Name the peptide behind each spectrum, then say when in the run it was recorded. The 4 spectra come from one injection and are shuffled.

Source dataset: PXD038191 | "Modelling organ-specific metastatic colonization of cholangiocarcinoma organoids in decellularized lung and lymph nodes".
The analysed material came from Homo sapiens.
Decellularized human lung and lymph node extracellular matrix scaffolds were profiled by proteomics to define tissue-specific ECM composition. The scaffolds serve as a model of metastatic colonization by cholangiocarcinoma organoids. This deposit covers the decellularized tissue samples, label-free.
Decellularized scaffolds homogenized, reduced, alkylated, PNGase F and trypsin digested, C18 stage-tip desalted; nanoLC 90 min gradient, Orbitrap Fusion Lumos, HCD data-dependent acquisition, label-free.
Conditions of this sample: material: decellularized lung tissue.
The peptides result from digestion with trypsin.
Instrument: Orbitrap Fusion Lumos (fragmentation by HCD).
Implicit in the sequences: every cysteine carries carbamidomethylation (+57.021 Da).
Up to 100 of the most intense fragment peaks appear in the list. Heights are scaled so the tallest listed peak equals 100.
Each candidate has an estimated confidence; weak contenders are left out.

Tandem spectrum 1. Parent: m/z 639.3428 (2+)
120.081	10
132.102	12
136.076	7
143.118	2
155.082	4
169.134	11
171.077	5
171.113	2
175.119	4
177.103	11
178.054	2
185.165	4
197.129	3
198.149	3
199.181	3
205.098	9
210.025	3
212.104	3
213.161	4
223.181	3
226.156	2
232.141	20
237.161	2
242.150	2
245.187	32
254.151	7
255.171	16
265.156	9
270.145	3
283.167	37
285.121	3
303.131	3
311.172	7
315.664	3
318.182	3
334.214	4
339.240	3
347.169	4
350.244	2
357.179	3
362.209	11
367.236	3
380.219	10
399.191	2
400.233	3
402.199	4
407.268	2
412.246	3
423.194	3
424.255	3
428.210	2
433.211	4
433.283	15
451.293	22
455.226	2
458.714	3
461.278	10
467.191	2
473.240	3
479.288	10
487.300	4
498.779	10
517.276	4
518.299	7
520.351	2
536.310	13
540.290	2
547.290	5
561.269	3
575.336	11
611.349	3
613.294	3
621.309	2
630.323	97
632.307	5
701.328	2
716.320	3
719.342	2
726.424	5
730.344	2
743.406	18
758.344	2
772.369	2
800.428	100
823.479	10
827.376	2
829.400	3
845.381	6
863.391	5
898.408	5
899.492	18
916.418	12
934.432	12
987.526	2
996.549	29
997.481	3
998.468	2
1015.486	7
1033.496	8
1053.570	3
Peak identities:
| m/z | ion |
|---|---|
| 132.10 | y(1) |
| 245.19 | y(2) |
| 205.10 | b(2) |
| 318.18 | b(3) |
| 433.21 | b(4) |
| 561.27 | b(5) |
| 632.31 | b(6) |
| 719.34 | b(7) |
| 863.39 | b(9) |
| 934.43 | b(10) |
| 1033.50 | b(11) |
| 701.33 | b(7)-H2O |
| 758.34 | b(8)-H2O |
| 845.38 | b(9)-H2O |
| 916.42 | b(10)-H2O |
| 1015.49 | b(11)-H2O |
| 177.10 | a(2) |
| 303.13 | internal ASGS |
| 357.18 | internal LDQ |
| 120.08 | F immonium |
Proposed sequence: GFLDQASGSAVLL (0.99)
Elution time: 110.4 minutes

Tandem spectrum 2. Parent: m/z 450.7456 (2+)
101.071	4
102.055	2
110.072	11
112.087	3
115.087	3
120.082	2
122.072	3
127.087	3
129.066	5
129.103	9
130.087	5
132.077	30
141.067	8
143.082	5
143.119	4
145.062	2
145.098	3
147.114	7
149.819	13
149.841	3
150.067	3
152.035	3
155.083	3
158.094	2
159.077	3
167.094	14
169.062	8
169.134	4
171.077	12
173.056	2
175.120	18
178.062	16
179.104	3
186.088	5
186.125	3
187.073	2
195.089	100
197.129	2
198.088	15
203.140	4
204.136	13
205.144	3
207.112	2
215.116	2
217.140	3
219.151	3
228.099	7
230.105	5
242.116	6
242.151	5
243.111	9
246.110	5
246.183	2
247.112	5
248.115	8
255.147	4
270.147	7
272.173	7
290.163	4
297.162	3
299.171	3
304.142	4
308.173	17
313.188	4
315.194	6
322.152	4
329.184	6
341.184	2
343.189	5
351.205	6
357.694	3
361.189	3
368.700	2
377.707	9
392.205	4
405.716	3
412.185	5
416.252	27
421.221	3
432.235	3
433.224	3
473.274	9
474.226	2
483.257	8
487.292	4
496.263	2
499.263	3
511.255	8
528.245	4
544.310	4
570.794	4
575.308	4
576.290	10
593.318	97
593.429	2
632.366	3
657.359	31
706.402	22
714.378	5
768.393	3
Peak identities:
| m/z | ion |
|---|---|
| 175.12 | y(1) |
| 272.17 | y(2) |
| 496.26 | y(4) |
| 593.32 | y(5) |
| 297.16 | y(5)++ |
| 706.40 | y(6) |
| 195.09 | b(2) |
| 308.17 | b(3) |
| 158.09 | y(1)-NH3 |
| 255.15 | y(2)-NH3 |
| 392.21 | y(3)-NH3 |
| 575.31 | y(5)-H2O |
| 576.29 | y(5)-NH3 |
| 290.16 | b(3)-H2O |
| 167.09 | a(2) |
| 304.14 | internal PSH-H2O |
| 322.15 | internal PSH |
| 110.07 | H immonium |
| 112.09 | R-NH3 immonium |
Proposed sequence: GHIPSHPR (0.98)
Elution time: 15.9 minutes

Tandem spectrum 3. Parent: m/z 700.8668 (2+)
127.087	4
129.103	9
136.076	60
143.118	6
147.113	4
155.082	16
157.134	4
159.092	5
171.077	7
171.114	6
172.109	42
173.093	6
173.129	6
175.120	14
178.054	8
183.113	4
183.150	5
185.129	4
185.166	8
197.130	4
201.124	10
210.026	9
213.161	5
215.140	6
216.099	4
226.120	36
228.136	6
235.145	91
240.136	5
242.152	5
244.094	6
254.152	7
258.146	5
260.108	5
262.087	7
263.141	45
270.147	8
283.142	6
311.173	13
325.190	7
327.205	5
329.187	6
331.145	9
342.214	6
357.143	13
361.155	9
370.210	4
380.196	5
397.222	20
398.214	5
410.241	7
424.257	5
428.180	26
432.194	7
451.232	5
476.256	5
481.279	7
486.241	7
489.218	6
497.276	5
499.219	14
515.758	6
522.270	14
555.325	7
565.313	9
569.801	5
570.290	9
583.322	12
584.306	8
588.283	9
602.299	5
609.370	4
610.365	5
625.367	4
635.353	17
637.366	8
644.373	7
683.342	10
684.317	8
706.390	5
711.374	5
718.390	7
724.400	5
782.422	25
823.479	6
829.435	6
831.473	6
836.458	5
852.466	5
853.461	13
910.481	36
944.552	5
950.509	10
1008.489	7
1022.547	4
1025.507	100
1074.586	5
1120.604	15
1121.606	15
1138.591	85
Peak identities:
| m/z | ion |
|---|---|
| 175.12 | y(1) |
| 451.23 | y(3) |
| 522.27 | y(4) |
| 635.35 | y(5) |
| 782.42 | y(6) |
| 853.46 | y(7) |
| 910.48 | y(8) |
| 1025.51 | y(9) |
| 1138.59 | y(10) |
| 569.80 | y(10)++ |
| 263.14 | b(2) |
| 950.51 | b(9) |
| 1008.49 | y(9)-NH3 |
| 235.15 | a(2) |
| 157.13 | internal LA-CO |
| 185.13 | internal LA |
| 185.17 | internal VL-CO |
| 213.16 | internal VL |
| 244.09 | internal N[Deamidated]GA |
| 136.08 | Y immonium |
Proposed sequence: YVLN[Deamidated]GAFLAFER (0.99)
Elution time: 99.8 minutes

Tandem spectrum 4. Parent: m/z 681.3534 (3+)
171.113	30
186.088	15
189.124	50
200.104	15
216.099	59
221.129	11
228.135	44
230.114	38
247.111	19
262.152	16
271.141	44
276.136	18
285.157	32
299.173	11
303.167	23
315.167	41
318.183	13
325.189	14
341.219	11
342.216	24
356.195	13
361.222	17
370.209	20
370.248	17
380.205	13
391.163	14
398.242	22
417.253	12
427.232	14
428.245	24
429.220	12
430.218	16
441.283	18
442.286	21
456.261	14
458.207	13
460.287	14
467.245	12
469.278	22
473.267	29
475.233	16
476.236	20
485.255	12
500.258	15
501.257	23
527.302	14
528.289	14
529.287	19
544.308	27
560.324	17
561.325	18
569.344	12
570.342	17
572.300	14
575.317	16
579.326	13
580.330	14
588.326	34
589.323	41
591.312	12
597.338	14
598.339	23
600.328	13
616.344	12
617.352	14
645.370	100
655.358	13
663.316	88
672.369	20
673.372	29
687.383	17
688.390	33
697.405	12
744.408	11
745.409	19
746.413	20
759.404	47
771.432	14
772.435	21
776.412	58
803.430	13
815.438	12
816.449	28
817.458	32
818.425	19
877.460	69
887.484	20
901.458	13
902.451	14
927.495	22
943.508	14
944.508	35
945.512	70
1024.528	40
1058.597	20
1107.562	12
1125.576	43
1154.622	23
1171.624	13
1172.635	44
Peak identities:
| m/z | ion |
|---|---|
| 262.15 | y(2) |
| 361.22 | y(3) |
| 460.29 | y(4) |
| 645.37 | y(6) |
| 776.41 | y(7) |
| 877.46 | y(8) |
| 1024.53 | y(9) |
| 1125.58 | y(10) |
| 216.10 | b(2) |
| 315.17 | b(3) |
| 575.32 | b(5) |
| 570.34 | y(5)-H2O |
| 1107.56 | y(10)-H2O |
| 285.16 | internal GQV |
| 341.22 | internal QVL |
| 391.16 | internal FQD |
Proposed sequence: SQVLFQDVTFTMGQVVSR (0.99)
Elution time: 106.6 minutes